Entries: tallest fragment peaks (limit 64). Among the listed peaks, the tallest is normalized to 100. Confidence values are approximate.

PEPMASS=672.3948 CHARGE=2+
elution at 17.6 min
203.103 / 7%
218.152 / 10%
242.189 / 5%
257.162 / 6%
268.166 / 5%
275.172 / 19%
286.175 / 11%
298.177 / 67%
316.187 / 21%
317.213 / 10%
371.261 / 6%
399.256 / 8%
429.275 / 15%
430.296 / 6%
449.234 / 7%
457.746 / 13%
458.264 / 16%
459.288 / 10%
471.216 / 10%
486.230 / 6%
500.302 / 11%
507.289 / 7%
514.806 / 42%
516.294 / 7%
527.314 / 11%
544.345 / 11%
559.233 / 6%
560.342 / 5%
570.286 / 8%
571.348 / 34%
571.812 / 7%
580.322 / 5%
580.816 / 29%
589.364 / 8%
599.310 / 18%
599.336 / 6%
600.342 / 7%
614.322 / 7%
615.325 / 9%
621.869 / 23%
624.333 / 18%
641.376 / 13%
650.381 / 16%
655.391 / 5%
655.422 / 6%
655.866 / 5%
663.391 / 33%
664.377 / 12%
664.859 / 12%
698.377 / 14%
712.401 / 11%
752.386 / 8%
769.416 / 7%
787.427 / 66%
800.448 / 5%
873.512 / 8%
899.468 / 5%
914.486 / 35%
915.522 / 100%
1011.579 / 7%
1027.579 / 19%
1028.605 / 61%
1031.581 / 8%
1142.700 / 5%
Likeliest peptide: TTIIKNENIVAK (prob. 0.99)
Modifications: none; Mass error: -5.2 ppm; Share of listed intensity explained: 65%; Cleavages seen: 10 of 11; Order not fixed by the main ion series: N6-E7
Assigned peaks: b2 = 203.103; y2 = 218.152; b3-H2O = 298.177; b3 = 316.187; y3 = 317.213; b4 = 429.275; y4 = 430.296; b8-NH3²⁺ = 449.234; b8²⁺ = 457.746; y8²⁺ = 458.264; int NENI = 471.216; int KNEN = 486.230; y9²⁺ = 514.806; y5-NH3 = 527.314; y5 = 544.345; y10²⁺ = 571.348; b11²⁺ = 599.336; y11²⁺ = 621.869; precursor-H2O²⁺ = 663.391; y7-H2O = 769.416; y7 = 787.427; b7 = 800.448; b8 = 914.486; y8 = 915.522; y9-NH3 = 1011.579; b9 = 1027.579; y9 = 1028.605

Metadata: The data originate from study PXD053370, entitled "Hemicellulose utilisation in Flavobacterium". Taxon: Flavobacterium sp. F52. Sample details: strain: DSM2064 (UW101); material: whole cells; medium: minimal A medium with glucose. The enzyme used for digestion was trypsin. Mass spectrometer used: Orbitrap Fusion.